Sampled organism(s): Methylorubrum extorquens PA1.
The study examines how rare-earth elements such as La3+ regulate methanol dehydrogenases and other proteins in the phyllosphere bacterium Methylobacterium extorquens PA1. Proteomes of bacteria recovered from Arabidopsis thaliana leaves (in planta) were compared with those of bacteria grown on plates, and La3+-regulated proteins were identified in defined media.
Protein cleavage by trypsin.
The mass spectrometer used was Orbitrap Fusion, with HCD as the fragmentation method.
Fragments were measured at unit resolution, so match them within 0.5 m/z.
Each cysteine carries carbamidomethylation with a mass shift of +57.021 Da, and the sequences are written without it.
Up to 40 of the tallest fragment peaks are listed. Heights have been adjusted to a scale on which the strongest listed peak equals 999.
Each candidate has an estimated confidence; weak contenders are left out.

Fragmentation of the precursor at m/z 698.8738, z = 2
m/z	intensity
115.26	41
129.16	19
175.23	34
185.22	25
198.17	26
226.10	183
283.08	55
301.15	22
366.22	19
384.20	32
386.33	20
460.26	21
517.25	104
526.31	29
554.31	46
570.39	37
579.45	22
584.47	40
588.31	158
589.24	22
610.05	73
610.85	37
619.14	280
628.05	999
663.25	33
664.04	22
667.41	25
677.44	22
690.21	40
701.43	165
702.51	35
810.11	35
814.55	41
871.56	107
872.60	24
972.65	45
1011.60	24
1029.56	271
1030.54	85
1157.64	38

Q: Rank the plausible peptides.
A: AAPQGTGIIAGGPMR
Probability correct: 0.99

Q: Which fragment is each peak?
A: y13++ = 628.05 | y13-H2O++ = 619.14 | y11 = 1029.56 | y7 = 701.43 | y6 = 588.31 | y9 = 871.56 | y5 = 517.25 | y11 M+1 = 1030.54 | y10 = 972.65 | y8 = 814.55 | a2 = 115.26 | y12 = 1157.64 | y7 M+1 = 702.51 | y1 = 175.23 | b6 = 526.31 | y11-H2O = 1011.60 | y9 M+1 = 872.60 | y6 M+1 = 589.24 | y12++ = 579.45 | y4 = 460.26

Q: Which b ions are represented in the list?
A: b6.

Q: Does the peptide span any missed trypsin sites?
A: None were missed.